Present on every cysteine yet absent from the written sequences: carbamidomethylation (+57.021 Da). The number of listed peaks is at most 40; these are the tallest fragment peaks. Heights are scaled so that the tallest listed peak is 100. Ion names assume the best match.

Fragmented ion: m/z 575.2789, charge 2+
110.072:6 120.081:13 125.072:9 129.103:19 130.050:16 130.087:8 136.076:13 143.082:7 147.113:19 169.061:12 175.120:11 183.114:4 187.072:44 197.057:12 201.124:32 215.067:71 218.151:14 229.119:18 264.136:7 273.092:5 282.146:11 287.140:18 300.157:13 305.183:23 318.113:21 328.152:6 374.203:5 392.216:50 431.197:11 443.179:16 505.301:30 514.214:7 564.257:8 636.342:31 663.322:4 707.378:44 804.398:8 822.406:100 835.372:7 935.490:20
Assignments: 129.103 (y1-H2O), 130.087 (y1-NH3), 147.113 (y1), 187.072 (a2), 197.057 (b2-H2O), 201.124 (y2-NH3), 215.067 (b2), 218.151 (y2), 229.119 (int. DI), 300.157 (a3), 305.183 (y3), 318.113 (int. DAM), 328.152 (b3), 374.203 (y4-H2O), 392.216 (y4), 431.197 (int. IDAM), 443.179 (b4), 505.301 (y5), 514.214 (b5), 636.342 (y6), 707.378 (y7), 804.398 (y8-H2O), 822.406 (y8), 935.490 (y9)
What it could be:
1) [+42.0106]-GDIDAMISSAK: 90%
Modified residues: acetylation on the N-terminus; Explained intensity: 80%; Bond coverage: 9 of 10; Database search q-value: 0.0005; From protein: Laminin subunit alpha-3 (LAMA3, Q16787); Species: Homo sapiens; Order not shown by the fragments: G1-D2

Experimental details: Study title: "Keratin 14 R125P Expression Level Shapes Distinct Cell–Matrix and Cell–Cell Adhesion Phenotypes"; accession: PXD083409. The sample material stems from Homo sapiens. Experimental condition: material: integrin adhesion complexes from keratinocytes; time: 72 h culture; extract: DTBP-crosslinked integrin adhesion complex isolation, in-gel trypsin digestion. Proteins were subjected to digestion with trypsin. Run on Q Exactive HF.